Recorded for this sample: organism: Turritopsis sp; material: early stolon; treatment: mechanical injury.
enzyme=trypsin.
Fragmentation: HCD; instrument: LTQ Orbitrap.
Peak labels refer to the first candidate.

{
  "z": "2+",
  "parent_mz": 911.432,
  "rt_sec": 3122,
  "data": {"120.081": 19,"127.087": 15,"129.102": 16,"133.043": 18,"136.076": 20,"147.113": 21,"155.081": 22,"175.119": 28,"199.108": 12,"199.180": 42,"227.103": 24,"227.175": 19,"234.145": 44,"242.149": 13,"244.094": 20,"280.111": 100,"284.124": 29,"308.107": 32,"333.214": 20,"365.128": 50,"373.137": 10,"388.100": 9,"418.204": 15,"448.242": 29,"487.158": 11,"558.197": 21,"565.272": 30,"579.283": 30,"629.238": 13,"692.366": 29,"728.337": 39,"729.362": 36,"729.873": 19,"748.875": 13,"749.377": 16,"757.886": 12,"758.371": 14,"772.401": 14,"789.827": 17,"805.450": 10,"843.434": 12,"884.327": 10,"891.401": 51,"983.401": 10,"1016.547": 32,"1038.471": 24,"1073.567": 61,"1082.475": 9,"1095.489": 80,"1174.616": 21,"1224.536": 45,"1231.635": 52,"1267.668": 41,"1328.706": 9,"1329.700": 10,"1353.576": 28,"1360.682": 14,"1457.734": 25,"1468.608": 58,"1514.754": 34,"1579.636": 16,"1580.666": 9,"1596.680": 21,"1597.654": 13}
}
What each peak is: 147.113 y1 +K, 234.145 y2 +S, 333.214 y3 +V, 448.242 y4 +D, 692.366 y6 +MI, 805.450 y7 +L, 1016.547 y9 +PN, 1073.567 y10 +G, 1174.616 y11 +T, 1231.635 y12 +G, 1360.682 y13 +E, 1457.734 y14 +P, 1514.754 y15 +G, 757.886 y15 2+, 308.107 b2 +C[+57.0215]F, 365.128 b3 +G, 129.102 y1-H2O, 748.875 y15-H2O 2+, 133.043 a1, 280.111 a2, 127.087 int GP-CO, 155.081 int GP, 199.108 int PE-CO, 227.103 int PE, 284.124 int GPE, 120.081 F immonium, 749.377 y15-H2O 2+ isotope
ID: C[+57.0215]FGPEGTGPNLMIDVSK
Reliability: confident
Runners-up: none
Theoretical neutral mass: 1820.8437 Da
Cleavages seen: 13 of 16
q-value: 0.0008
Cleavage: one end was not made by the enzyme